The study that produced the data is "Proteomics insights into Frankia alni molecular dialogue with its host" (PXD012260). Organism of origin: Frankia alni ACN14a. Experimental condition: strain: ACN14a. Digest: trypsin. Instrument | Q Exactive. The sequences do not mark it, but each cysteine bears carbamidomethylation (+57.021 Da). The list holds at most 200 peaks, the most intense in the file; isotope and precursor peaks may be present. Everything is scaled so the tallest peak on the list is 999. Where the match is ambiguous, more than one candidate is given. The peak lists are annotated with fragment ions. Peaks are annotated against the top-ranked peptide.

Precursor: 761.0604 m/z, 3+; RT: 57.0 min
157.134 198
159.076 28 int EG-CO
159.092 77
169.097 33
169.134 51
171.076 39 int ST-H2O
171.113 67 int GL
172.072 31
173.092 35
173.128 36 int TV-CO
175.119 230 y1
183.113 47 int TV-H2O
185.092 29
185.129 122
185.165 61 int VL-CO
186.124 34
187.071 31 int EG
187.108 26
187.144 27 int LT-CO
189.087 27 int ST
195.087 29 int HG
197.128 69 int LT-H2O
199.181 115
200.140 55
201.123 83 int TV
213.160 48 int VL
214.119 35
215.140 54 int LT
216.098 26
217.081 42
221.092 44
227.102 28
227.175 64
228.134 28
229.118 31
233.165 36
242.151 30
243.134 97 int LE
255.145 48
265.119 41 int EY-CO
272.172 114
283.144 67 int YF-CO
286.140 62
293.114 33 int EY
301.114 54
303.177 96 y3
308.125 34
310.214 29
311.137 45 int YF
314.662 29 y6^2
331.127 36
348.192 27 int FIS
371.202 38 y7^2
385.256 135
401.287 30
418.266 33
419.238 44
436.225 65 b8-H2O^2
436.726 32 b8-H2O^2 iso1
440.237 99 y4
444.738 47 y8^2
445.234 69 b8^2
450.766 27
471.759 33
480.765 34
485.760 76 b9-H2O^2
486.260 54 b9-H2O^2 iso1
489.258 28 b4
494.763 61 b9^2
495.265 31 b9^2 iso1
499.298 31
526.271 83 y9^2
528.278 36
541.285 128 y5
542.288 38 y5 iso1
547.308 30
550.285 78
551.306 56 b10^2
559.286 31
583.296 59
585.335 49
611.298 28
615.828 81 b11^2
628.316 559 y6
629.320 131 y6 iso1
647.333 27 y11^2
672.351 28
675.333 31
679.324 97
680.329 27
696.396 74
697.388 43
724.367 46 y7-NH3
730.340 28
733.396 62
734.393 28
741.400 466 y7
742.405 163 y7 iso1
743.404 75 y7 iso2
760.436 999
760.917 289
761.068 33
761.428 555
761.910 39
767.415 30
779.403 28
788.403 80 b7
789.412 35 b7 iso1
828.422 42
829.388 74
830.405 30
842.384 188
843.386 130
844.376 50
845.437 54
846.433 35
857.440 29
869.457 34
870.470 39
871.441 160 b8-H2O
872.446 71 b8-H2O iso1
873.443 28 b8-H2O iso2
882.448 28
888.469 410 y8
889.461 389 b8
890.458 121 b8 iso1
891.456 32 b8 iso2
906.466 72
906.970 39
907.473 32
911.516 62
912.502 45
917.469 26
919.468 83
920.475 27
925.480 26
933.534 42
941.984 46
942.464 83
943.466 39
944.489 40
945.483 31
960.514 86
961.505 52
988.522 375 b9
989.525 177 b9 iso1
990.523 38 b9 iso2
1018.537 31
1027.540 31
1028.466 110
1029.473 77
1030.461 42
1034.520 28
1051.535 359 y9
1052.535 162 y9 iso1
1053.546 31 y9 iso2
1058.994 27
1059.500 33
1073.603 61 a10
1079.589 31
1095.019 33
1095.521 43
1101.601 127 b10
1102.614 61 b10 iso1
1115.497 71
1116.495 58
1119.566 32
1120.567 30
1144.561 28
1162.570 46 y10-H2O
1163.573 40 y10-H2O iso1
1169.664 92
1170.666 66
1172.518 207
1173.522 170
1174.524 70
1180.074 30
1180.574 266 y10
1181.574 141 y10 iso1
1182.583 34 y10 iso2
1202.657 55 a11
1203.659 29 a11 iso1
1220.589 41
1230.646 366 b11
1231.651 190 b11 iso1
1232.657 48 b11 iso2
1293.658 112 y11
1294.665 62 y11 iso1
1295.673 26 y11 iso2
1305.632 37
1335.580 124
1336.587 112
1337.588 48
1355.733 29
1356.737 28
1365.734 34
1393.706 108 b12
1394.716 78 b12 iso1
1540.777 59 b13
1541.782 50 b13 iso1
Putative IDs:
1. ANFREGLTVLEYFISTHGAR (99%)
Modifications: none | Molecular formula: C103H157N29O30 | Calculated mass: 2280.1651 Da | Mass error: -2.5 ppm | Intensity explained: 51% | Backbone bonds with an ion: 13 of 19 | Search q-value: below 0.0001 | From protein: DNA-directed RNA polymerase subunit beta' (rpoC, Q0RRS9) | Location: 824-843 | Protein's organism: Frankia alni | Neutral mass: 2280.159 Da